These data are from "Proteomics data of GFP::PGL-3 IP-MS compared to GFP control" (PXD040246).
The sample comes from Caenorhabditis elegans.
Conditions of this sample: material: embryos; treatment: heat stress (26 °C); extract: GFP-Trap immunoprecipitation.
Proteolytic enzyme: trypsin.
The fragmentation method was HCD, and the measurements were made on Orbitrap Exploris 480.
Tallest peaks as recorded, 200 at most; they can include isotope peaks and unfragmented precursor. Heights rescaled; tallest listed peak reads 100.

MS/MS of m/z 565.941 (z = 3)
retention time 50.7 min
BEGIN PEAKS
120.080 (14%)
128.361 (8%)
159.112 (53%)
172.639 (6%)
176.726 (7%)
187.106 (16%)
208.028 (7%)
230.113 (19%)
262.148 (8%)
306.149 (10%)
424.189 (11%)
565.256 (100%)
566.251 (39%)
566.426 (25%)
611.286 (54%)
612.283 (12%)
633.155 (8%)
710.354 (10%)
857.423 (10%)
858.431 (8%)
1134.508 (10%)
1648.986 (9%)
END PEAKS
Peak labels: {"120.080": "immonium F", "159.112": "a2", "187.106": "b2", "230.113": "int TQ", "262.148": "y2", "306.149": "y5++", "611.286": "y5", "710.354": "b6", "857.423": "y7", "858.431": "y7 isotope"}
Proposed peptide: SVTQFFEFVPHDSR
Probability correct: 90%
Competing matches: none found
Mods: none
Elemental formula: C78H110N20O23
Calculated monoisotopic mass: 1694.8053 Da
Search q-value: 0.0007
Protein: RNA helicase (CELE_Y54G11A.3, Q9XVZ6)
Position in protein: 307-320
Organism: Caenorhabditis elegans
Measured neutral mass: 1694.801 Da
Residues the ladder does not order: S1-V2, T3-F6, F8-V9, P10-D12, S13-R14